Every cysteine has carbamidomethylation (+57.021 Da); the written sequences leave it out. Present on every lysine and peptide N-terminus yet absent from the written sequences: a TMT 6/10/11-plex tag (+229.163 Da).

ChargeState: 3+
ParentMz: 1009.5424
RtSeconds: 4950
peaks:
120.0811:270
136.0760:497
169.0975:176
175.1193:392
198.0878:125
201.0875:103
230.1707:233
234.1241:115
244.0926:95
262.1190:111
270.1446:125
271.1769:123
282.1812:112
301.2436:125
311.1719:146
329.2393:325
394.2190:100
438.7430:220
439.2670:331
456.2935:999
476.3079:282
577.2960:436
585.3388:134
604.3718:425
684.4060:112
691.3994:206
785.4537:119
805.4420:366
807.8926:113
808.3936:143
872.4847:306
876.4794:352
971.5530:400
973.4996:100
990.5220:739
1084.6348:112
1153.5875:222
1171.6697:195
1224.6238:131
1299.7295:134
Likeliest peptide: VFQSNANYAENFIQSIVSTVEPALR, 0.90
Mods: only the fixed ones
Chemical formula: C133[13C]4H213N34[15N]O42
Theoretical neutral mass: 3025.5712 Da
Precursor mass error: +11.3 ppm
Intensity explained: 86%
From protein: Phosphoglucomutase-1 (Pgm1, Q9D0F9)
Residues: 28-52
Protein's organism: Mus musculus
Annotated peaks:
| m/z | ion |
|---|---|
| 175.12 | y1+ |
| 456.29 | y4+ |
| 585.34 | y5+ |
| 684.41 | y6+ |
| 785.45 | y7+ |
| 872.48 | y8+ |
| 971.55 | y9+ |
| 1084.63 | y10+ |
| 1171.67 | y11+ |
| 1299.73 | y12+ |
| 329.24 | b1+ |
| 476.31 | b2+ |
| 604.37 | b3+ |
| 691.40 | b4+ |
| 805.44 | b5+ |
| 876.48 | b6+ |
| 990.52 | b7+ |
| 1153.59 | b8+ |
| 1224.62 | b9+ |
| 271.18 | y2-NH3+ |
| 439.27 | y4-NH3+ |
| 973.50 | b7-NH3+ |
| 301.24 | a1+ |
| 169.10 | internal-PA |
| 201.09 | internal-AE |
| 234.12 | internal-NF-CO |
| 244.09 | internal-EN |
| 262.12 | internal-NF |
| 282.18 | internal-PAL |
| 120.08 | imm. F |
| 136.08 | imm. Y |
| 230.17 | intact tag |

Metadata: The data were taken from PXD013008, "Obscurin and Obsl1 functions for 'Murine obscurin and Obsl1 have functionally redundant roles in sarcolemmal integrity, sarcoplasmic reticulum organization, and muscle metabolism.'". Sample: Mus musculus. Conditions of this sample: run type: fraction series; material: soleus muscle. Enzyme used for proteolysis: trypsin. Instrument: LTQ Orbitrap Elite, HCD.